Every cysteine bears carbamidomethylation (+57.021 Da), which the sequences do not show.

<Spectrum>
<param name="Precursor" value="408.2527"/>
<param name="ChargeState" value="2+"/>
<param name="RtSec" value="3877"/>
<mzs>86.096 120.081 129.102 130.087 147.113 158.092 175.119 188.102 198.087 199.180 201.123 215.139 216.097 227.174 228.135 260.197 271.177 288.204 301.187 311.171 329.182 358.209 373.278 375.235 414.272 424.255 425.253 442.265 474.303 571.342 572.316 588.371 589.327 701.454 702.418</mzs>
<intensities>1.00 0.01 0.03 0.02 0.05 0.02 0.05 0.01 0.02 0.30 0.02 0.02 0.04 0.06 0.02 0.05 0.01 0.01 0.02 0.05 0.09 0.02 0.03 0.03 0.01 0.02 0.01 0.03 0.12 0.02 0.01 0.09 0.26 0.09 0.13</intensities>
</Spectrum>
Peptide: ILDVSLR
Chance of being right: 99%
Mods: none | Formula: C36H66N10O11 | Calculated mass: 814.4913 Da | Precursor error: -0.5 ppm | Protein match: Transcriptional regulator, TetR/AcrR-family (Rmet_0901, Q1LPY9) | Protein positions: 16-22 | Organism: Cupriavidus metallidurans | Precursor neutral mass: 814.491 Da | Residues whose order the peaks leave open: none
Identified fragments: L/I immonium 86.096, y1-NH3 158.092, y1 175.119, a2 199.180, internal SL 201.123, b2 227.174, y2-NH3 271.177, y2 288.204, y3-NH3 358.209, y3 375.235, y4 474.303, y5 589.327, y6 702.418

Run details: Taxon: Cupriavidus metallidurans CH34. Experimental condition: medium: Tris-buffered mineral salt medium with sodium gluconate. Protease used: trypsin. Instrument: Orbitrap Exploris 480; fragmentation: HCD.